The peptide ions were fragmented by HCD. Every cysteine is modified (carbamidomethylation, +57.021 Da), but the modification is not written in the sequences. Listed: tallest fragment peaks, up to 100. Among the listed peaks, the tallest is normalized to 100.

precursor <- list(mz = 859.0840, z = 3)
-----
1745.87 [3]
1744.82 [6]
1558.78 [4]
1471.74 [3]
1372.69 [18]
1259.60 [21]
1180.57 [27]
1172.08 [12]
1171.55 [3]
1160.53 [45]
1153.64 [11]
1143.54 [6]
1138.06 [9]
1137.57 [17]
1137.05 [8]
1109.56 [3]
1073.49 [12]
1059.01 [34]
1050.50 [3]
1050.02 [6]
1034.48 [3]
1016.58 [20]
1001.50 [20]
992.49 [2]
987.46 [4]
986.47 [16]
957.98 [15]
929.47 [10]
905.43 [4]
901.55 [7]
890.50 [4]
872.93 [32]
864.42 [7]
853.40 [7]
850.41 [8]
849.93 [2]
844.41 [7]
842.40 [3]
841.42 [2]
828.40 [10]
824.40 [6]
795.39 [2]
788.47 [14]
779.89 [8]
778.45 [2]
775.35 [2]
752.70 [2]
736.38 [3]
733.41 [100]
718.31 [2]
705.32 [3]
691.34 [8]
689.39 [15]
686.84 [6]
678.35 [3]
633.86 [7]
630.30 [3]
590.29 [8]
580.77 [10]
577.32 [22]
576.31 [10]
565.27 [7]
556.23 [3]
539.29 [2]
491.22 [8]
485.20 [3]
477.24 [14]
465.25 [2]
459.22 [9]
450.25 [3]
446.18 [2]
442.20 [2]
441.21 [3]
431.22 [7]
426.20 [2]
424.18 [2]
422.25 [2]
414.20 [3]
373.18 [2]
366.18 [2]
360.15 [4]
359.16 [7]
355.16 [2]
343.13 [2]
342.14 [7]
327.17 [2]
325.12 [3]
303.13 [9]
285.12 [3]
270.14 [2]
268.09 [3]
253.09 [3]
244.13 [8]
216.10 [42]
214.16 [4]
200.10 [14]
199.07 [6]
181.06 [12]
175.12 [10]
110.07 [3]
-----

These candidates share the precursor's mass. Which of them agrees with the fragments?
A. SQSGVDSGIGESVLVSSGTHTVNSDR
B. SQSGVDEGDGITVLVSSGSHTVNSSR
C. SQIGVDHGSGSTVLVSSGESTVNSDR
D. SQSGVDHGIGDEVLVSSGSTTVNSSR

A
Tally of matched b and y ions: 30 for A, 9 for B, 8 for C and 10 for D.

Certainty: 0.99
Identified fragments:
y1+ 175.12
y4+ 491.22
y5+ 590.29
y6+ 691.34
y7+ 828.40
y9+ 986.47
y10+ 1073.49
y11+ 1160.53
y11++ 580.77
y12+ 1259.60
y12++ 630.30
y13+ 1372.69
y13++ 686.84
y14+ 1471.74
y14++ 736.38
y15+ 1558.78
y15++ 779.89
y16++ 844.41
y17++ 872.93
y18++ 929.47
y19++ 957.98
y20++ 1001.50
y21++ 1059.01
y23++ 1137.05
y24++ 1180.57
b2+ 216.10
b3+ 303.13
b4+ 360.15
b5+ 459.22
b24++ 1143.54
y17-NH3++ 864.42
y20-H2O++ 992.49
y21-NH3++ 1050.50
y24-H2O++ 1171.55
b2-NH3+ 199.07
b3-H2O+ 285.12
b4-H2O+ 342.14
b4-NH3+ 343.13
b5-H2O+ 441.21
b5-NH3+ 442.20
b6-H2O+ 556.23
a5+ 431.22
p-NH3+++ 853.40
internal-SGV 244.13
internal-SGVD 359.16
internal-DSGI 373.18
Imm-H 110.07